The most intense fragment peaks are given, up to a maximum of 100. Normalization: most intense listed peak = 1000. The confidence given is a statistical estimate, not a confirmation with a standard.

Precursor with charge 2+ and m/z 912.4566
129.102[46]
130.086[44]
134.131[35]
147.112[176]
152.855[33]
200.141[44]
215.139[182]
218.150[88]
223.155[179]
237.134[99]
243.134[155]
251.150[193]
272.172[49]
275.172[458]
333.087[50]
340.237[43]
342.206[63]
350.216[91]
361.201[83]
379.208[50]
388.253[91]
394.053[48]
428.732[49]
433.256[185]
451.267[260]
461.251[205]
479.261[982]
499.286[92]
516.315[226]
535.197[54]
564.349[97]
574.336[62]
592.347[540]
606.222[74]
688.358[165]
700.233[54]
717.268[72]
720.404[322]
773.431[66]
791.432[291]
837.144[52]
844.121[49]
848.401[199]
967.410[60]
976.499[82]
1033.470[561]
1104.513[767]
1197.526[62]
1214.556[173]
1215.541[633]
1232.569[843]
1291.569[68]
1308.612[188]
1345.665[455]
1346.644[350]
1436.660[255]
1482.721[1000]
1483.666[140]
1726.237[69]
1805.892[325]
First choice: EIVHLQAGQC[+57.0215]GN[+0.9840]QIGAK - 50% or EIVHIQAGQC[+57.0215]GN[+0.9840]QIGAK - 50%
Neutral mass: 1822.899 Da
Peaks accounted for (top candidate):
| m/z | ion |
|---|---|
| 1482.721 | y14 |
| 479.261 | b4 |
| 1232.569 | y12 |
| 1104.513 | y11 |
| 1215.541 | y12-NH3 |
| 1033.470 | y10 |
| 592.347 | b5 |
| 275.172 | y3 |
| 1345.665 | y13 |
| 720.404 | b6 |
| 791.432 | b7 |
| 451.267 | a4 |
| 1436.660 | b13 |
| 516.315 | y5 |
| 461.251 | b4-H2O |
| 848.401 | y8 |
| 251.150 | internal HL |
| 1308.612 | b12 |
| 215.139 | a2 |
| 223.155 | internal HL-CO |
| 147.112 | y1 |
| 688.358 | y7 |
| 243.134 | b2 |
| 237.134 | internal VH |
| 564.349 | a5 |
| 499.286 | y5-NH3 |
| 350.216 | internal IVH |
| 388.253 | y4 |
| 218.150 | y2 |
| 1291.569 | b12-NH3 |
| 773.431 | b7-H2O |
| 342.206 | b3 |
| 574.336 | b5-H2O |
| 379.208 | internal HLQ |
| 333.087 | internal C[+57.0215]GN[+0.9840] |
| 129.102 | y1-H2O |
| 130.086 | y1-NH3 |
| 200.141 | y2-H2O |

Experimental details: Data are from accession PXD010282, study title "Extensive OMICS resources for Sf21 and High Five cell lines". Species in the dataset: Spodoptera frugiperda and Trichoplusia ni. Sample details: strain: High Five; material: cells; extract: tryptic peptides, high pH reversed-phase prefractionated; method: MaxQuant Andromeda peak list, HCD FTMS. Enzyme used for proteolysis: trypsin. Multiply charged fragments may be listed at their singly charged m/z, since the data were charge-deconvoluted.